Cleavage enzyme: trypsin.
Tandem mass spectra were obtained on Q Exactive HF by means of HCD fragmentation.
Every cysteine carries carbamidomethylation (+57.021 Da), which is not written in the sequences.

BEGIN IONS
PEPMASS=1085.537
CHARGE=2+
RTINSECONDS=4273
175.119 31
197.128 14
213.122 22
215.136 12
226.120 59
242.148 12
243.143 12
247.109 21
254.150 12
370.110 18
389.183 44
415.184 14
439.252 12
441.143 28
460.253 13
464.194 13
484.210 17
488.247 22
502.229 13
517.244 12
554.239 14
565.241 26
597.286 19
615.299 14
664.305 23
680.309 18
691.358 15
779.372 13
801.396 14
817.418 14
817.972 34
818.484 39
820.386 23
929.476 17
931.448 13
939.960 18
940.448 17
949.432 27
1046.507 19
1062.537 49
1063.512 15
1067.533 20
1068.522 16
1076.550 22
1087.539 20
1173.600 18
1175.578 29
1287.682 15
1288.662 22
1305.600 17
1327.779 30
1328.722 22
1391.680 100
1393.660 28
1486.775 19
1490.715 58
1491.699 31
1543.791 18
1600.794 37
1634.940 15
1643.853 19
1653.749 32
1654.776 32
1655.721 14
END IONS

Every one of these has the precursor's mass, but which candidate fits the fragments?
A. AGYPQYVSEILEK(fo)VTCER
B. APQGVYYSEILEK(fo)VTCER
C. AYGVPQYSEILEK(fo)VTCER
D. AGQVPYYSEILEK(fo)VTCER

AGYPQYVSEILEK(fo)VTCER, listed as A. The b and y ions that match come to 13 for A, 9 for B, 11 for C and 9 for D.

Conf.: good, 90%
Fragment ions: 1391.680 y11 | 1062.537 y8 | 389.183 b4 | 175.119 y1 | 949.432 y7 | 565.241 y4 | 820.386 y6 | 664.305 y5 | 488.247 PQYV internal | 680.309 b6 | 939.960 y15(2+) | 464.194 y3 | 779.372 b7 | 931.448 y7-H2O | 517.244 b5